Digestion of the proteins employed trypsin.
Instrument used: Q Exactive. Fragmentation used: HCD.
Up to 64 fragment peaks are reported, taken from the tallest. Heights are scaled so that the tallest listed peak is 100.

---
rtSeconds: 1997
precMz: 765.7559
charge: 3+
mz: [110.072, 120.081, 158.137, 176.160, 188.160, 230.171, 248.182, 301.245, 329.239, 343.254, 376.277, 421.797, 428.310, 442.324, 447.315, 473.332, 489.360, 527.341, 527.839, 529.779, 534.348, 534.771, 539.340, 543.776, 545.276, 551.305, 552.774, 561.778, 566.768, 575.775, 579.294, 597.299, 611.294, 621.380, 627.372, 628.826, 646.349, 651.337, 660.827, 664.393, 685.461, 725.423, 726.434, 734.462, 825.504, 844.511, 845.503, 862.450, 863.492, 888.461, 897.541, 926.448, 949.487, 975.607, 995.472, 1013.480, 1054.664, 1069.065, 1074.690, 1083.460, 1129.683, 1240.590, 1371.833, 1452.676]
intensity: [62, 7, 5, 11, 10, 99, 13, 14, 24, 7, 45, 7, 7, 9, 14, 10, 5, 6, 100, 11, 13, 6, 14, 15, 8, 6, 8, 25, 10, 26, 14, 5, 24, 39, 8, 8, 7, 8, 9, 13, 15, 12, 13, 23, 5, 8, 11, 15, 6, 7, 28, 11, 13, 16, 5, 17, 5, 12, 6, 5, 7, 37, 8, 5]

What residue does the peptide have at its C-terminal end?
K = lysine.

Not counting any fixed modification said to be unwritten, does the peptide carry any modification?
Yes; a TMT 6/10/11-plex tag on the N-terminus, oxidation on M5 and a TMT 6/10/11-plex tag on K17.

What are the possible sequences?
[TMT6plex]-TYGLM[Oxidation]DSHAVLQISSAK[TMT6plex], 99%

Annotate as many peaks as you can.
110.072 (immonium H); 230.171 (whole tag); 376.277 (y1); 447.315 (y2); 534.348 (y3); 551.305 (b3); 566.768 (b8-H2O^2+); 575.775 (b8^2+); 611.294 (b9^2+); 621.380 (y4); 660.827 (b10^2+); 664.393 (b4); 734.462 (y5); 844.511 (y6-H2O); 845.503 (y6-NH3); 862.450 (b6-CH4SO); 926.448 (b6); 949.487 (b7-CH4SO); 975.607 (y7); 995.472 (b7-H2O); 1013.480 (b7)

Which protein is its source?
Basement membrane-specific heparan sulfate proteoglycan core protein (HSPG2, P98160), residues 3160 to 3176.

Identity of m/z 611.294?
The peak at m/z 611.294 is the ion b9^2+, which here means the first 9 residues (TYGLMDSHA), charge 2+.

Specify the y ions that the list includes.
y1, y2, y3, y4, y5 and y7.